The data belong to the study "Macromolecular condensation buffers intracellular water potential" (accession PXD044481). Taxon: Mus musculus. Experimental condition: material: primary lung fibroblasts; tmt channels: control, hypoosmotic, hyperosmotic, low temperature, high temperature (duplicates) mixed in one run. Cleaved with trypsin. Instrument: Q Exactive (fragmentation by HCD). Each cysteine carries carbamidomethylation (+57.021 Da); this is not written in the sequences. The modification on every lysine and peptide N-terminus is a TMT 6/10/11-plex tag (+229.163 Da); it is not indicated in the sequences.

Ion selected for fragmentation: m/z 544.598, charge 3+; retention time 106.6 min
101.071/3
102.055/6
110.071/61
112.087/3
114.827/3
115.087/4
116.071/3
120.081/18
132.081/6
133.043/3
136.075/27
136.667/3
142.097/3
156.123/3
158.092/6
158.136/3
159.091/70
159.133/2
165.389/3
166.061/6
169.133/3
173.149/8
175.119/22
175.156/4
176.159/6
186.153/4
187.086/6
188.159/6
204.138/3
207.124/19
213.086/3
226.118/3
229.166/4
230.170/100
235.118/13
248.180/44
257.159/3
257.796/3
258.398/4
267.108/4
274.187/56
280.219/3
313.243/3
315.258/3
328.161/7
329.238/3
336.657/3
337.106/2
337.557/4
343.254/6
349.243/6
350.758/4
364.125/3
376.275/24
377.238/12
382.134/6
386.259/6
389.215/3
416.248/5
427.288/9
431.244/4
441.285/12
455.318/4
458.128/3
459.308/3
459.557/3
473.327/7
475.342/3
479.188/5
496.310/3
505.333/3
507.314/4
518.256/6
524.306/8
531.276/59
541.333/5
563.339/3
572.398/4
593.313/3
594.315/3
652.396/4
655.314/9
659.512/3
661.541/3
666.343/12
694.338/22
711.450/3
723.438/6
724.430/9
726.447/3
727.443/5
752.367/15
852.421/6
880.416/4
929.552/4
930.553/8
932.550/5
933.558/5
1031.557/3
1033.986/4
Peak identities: y1 175.119, y2 274.187, y3 389.215, y4 518.256, y5 655.314, y5++ 328.161, y6 752.367, b1 416.248, b2 531.276, b3 694.338, b4 880.416, y1-NH3 158.092, y2-NH3 257.159, a3 666.343, a4 852.421, internal-PH-CO 207.124, internal-PH 235.118, internal-HE 267.108, internal-HED-H2O 364.125, internal-HED 382.134, internal-PHED 479.188, imm. E 102.055, imm. H 110.071, imm. R-NH3 112.087, imm. Y 136.075, imm. W 159.091, cleaved tag 230.170
Top candidate: WDYWPHEDVR (confident)
PTMs: only the fixed ones | Chemical formula: C74[13C]4H103N18[15N]O20 | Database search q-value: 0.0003 | Organism: Mus musculus